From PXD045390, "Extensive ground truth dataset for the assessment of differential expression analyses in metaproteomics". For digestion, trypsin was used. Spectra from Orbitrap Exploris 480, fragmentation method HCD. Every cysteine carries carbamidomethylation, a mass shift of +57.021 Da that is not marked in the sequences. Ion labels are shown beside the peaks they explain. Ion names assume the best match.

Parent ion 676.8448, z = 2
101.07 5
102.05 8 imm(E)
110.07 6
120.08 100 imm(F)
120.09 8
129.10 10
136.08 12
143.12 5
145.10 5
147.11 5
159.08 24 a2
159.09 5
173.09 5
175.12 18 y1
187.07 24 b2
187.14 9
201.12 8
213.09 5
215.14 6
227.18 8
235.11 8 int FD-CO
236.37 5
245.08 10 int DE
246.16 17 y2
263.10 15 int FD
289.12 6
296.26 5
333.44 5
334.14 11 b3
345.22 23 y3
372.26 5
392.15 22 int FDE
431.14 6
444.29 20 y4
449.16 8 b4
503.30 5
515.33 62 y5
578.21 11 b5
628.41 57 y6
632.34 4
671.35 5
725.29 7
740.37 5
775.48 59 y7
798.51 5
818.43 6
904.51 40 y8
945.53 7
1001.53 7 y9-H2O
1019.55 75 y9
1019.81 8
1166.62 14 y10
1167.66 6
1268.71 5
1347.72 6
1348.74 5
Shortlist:
#1 DAFDEFLAVVAR, probability 99%
PTMs: none | Error: -1.6 ppm | Share of listed intensity explained: 75% | Bond coverage: 10 of 11 | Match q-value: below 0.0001 | Neutral mass: 1351.675 Da